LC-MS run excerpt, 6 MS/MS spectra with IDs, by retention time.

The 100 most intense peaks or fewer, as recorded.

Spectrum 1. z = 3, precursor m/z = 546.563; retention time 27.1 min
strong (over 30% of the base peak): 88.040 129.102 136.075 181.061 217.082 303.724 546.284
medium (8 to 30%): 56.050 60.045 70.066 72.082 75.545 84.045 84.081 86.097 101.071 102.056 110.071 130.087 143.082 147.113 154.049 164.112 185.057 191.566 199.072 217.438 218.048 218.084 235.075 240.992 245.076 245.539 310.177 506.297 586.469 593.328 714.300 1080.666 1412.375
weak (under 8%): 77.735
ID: DESM[Oxidation]ENDAHSPVYK 0.90
Mods: oxidation on M4; Observed mass: 1636.667 Da; Stretches of unproven order: D1-E2, S3-H9, P11-V12
Ions assigned:
217.082,a2
88.040,a1
129.102,y1-18
136.075,immonium Y
147.113,y1
245.076,b2
84.081,immonium K-17
84.045,immonium E-18
310.177,y2
72.082,immonium V
110.071,immonium H
60.045,immonium S
130.087,y1-17
102.056,immonium E
506.297,y4
235.075,SM[Oxidation] internal
593.328,y5
70.066,immonium P
218.084,a2+i

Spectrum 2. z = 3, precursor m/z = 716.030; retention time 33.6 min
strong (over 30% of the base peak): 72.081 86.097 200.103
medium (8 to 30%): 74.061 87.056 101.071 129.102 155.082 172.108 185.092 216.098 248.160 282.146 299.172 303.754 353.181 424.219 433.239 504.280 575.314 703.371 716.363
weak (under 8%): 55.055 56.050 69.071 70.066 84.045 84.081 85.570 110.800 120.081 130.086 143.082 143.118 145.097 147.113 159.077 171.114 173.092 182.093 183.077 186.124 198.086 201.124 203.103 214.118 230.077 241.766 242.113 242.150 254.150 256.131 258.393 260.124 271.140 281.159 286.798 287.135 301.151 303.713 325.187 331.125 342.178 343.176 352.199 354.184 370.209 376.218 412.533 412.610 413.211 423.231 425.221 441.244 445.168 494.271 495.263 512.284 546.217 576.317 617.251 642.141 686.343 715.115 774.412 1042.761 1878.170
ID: QAVAAATNTNDITTAQAAGQTK 0.99
Mods: none; Species: Fructobacillus tropaeoli; Observed mass: 2145.068 Da; Stretches of unproven order: Q1-A2, T7-T14
Ions assigned:
86.097,immonium L/I
200.103,b2
72.081,immonium V
433.239,y4
74.061,y1^2
504.280,y5
299.172,b3
248.160,y2
353.181,b4-17
282.146,b3-17
424.219,b5-17
129.102,y1-18
575.314,y6
101.071,a1
172.108,a2
216.098,TN internal
185.092,TT-18 internal
87.056,immonium N
703.371,y7
155.082,AT-18 internal
686.343,y7-17
370.209,b4
441.244,b5
271.140,AQA internal
182.093,b2-18
147.113,y1
84.045,immonium Q-17
183.077,b2-17
230.077,ND internal
342.178,AQAA internal
203.103,TT internal
774.412,y8
84.081,immonium K-17
281.159,b3-18
445.168,NTND internal
352.199,b4-18
576.317,y6+i
376.218,y3
512.284,b6
331.125,TND internal
495.263,b6-17
130.086,y1-17
425.221,b5-17+i
301.151,TAQ internal
423.231,b5-18
287.135,ATN internal
198.086,TN-18 internal
494.271,b6-18
214.118,AAA internal
354.184,b4-17+i
173.092,AT internal
143.118,AV-28 internal
242.150,AVA internal
143.082,AA internal
145.097,AT-28 internal
171.114,AV internal

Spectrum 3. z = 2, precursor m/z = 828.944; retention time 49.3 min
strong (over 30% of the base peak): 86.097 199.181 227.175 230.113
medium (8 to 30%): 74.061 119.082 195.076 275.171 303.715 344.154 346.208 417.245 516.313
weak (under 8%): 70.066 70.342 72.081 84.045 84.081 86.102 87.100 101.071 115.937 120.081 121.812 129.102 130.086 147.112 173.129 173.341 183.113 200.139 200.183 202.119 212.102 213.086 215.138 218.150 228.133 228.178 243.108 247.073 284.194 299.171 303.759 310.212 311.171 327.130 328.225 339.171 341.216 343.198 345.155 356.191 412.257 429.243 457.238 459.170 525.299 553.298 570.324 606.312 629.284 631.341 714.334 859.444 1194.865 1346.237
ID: IITQNIDDLDVAAGAK 0.99
Mods: none; Species: Fructobacillus tropaeoli; Observed mass: 1655.873 Da; Stretches of unproven order: Q4-N5, I6-D7, D8-L9
Ions assigned:
86.097,immonium L/I
199.181,a2
230.113,TQ internal
227.175,b2
417.245,y5
74.061,immonium T
344.154,TQN internal
346.208,y4
275.171,y3
516.313,y6
101.071,immonium Q
228.133,NI internal
631.341,y7
72.081,immonium V
243.108,QN internal
147.112,y1
457.238,ITQN internal
212.102,TQ-18 internal
328.225,b3
553.298,b5-17
200.139,y2-18
84.045,immonium Q-17
200.183,a2+i
129.102,y1-18
310.212,b3-18
570.324,b5
859.444,y9
87.100,immonium L/I+i
130.086,y1-17
459.170,DDLD internal
299.171,VAAG internal
228.178,b2+i
215.138,IT internal
356.191,QNI internal
202.119,TQ-28 internal
218.150,y2
84.081,immonium K-17
345.155,TQN internal+i
343.198,ITQ internal

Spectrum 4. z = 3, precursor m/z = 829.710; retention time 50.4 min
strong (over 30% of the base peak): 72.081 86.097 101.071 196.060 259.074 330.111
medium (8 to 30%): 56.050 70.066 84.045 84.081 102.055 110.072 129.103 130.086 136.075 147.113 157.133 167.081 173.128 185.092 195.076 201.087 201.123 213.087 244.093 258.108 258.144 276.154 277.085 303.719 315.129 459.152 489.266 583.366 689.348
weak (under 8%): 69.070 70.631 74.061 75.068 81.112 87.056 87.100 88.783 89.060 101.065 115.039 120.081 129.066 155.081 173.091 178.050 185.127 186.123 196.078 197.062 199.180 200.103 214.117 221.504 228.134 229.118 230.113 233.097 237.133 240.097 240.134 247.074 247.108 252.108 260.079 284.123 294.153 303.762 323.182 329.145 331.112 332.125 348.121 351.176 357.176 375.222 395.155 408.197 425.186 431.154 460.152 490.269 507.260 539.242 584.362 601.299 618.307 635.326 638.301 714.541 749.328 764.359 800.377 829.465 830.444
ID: EM[Oxidation]AEMGVHNVQEAIDQAENVEK 0.90
Mods: oxidation on M2; Observed mass: 2486.108 Da; Stretches of unproven order: E1-M2, E4-Q16
Ions assigned:
86.097,immonium L/I
259.074,b2-18
72.081,immonium V
330.111,b3-18
101.071,immonium Q
84.045,immonium E-18
459.152,b4-18
201.087,AE internal
102.055,a1
277.085,b2
213.087,b2-64
258.108,QE internal
147.113,y1
276.154,y2
110.072,immonium H
258.144,y2-18
489.266,y4
129.103,y1-18
244.093,DQ internal
157.133,AI-28 internal
84.081,immonium K-17
689.348,y6
315.129,DQA internal
130.086,y1-17
201.123,ID-28 internal
618.307,y5
348.121,b3
375.222,y3
332.125,AEM internal
329.145,QEA internal
173.091,AE-28 internal
252.108,HN internal
460.152,b4-18+i
186.123,NV-28 internal
87.056,immonium N
230.113,QE-28 internal
87.100,immonium L/I+i
240.097,QE-18 internal
351.176,VHN internal
284.123,b3-64
228.134,VQ internal
260.079,b2-18+i
331.112,b3-18+i
229.118,ID internal
408.197,GVHN internal
74.061,y1^2
357.176,VQE internal
490.269,y4+i
800.377,y7-17
185.127,AI internal
237.133,VH internal
294.153,GVH internal
214.117,NV internal
200.103,QA internal

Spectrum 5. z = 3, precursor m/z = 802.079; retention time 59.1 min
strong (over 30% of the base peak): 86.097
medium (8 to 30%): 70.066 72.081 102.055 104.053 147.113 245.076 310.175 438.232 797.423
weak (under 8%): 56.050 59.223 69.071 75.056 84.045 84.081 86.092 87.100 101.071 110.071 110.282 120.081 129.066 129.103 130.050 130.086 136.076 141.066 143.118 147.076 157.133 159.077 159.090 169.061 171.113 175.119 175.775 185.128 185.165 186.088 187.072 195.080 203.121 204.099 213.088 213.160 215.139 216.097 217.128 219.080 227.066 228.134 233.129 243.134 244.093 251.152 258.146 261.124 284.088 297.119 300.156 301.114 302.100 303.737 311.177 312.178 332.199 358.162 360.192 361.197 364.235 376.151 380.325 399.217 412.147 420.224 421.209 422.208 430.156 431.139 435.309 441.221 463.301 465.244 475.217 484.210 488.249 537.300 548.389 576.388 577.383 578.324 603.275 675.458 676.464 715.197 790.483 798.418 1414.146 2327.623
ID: VILHLVDMSGIEGQDPYVQYK 0.99
Mods: none; Observed mass: 2403.215 Da; Stretches of unproven order: V1-I2, L3-H4, M8-D15, P16-Y17
Ions assigned:
86.097,immonium L/I
72.081,immonium V
310.175,y2
102.055,immonium E
147.113,y1
70.066,immonium P
104.053,immonium M
797.423,y6
438.232,y3
129.103,y1-18
463.301,b4
110.071,immonium H
143.118,GI-28 internal
84.045,immonium E-18
101.071,immonium Q
186.088,GQ internal
421.209,y3-17
159.077,EG-28 internal
187.072,EG internal
136.076,immonium Y
420.224,y3-18
537.300,y4
147.076,y2-17^2
261.124,PY internal
84.081,immonium K-17
233.129,PY-28 internal
576.388,b5
185.165,a2
171.113,GI internal
169.061,EG-18 internal
360.192,PYV internal
301.114,GQD internal
213.160,b2
130.086,y1-17
87.100,immonium L/I+i
243.134,IE internal
251.152,LH internal
244.093,QD internal
488.249,PYVQ internal
790.483,b7
215.139,IE-28 internal
228.134,VQ internal
258.146,SGI internal
399.217,y6^2
430.156,EGQD internal
376.151,DPY internal
435.309,a4
675.458,b6
216.097,QD-28 internal
300.156,GIE internal
422.208,y3-17+i
465.244,HLVD internal
475.217,DPYV internal
548.389,a5
311.177,y2+i
213.088,DP internal
676.464,b6+i
361.197,PYV internal+i
364.235,ILH internal
219.080,MS internal

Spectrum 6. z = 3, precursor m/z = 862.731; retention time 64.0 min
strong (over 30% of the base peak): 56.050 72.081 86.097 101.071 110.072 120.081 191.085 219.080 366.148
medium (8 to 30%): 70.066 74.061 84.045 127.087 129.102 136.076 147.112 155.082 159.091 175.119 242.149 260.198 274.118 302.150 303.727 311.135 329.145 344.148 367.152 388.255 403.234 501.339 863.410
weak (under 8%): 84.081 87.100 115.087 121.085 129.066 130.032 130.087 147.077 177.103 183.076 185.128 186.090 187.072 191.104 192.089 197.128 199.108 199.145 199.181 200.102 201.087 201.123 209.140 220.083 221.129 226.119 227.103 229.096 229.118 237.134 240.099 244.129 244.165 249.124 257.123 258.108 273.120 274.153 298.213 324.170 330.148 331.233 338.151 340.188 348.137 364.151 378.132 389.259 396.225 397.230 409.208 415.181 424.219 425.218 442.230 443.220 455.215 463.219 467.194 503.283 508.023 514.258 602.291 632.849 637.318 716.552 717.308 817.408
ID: M[Oxidation]AFTDYFDDIQHVGIPTTDLDR 0.85; alternatively other 0.15
Mods: oxidation on M1; Species: Fructobacillus tropaeoli; Observed mass: 2585.171 Da; Stretches of unproven order: M1-A2, D5-I15, P16-D19, L20-D21
Ions assigned:
86.097,immonium L/I
191.085,a2
219.080,b2
120.081,immonium F
366.148,b3
110.072,immonium H
101.071,immonium Q
72.081,immonium V
302.150,b3-64
175.119,y1
70.066,immonium P
74.061,immonium T
136.076,immonium Y
403.234,y3
84.045,immonium Q-17
344.148,DDI internal
367.152,b3+i
242.149,IQ internal
155.082,b2-64
409.208,y7^2
249.124,FT internal
817.408,y7
221.129,FT-28 internal
220.083,b2+i
273.120,y2-17
192.089,a2+i
229.118,DI internal
364.151,FTD internal
415.181,PTTD internal
237.134,HV internal
348.137,b3-18
87.100,immonium L/I+i
209.140,HV-28 internal
338.151,a3
199.108,PT internal
201.123,DI-28 internal
378.132,FDD internal
467.194,b4
121.085,immonium F+i

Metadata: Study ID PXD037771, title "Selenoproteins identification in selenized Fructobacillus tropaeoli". The sample derives from Fructobacillus tropaeoli. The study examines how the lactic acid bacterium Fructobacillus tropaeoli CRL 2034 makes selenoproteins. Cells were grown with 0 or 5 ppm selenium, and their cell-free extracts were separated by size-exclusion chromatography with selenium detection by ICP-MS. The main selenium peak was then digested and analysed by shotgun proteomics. Conditions of this sample: strain: CRL 2034; material: cell-free extract; medium: MRSf; time: 24 h growth; extract: size-exclusion chromatography selenium peak fraction, trypsin digest. The digesting enzyme was trypsin. Instrument and fragmentation method: Q Exactive HF, HCD.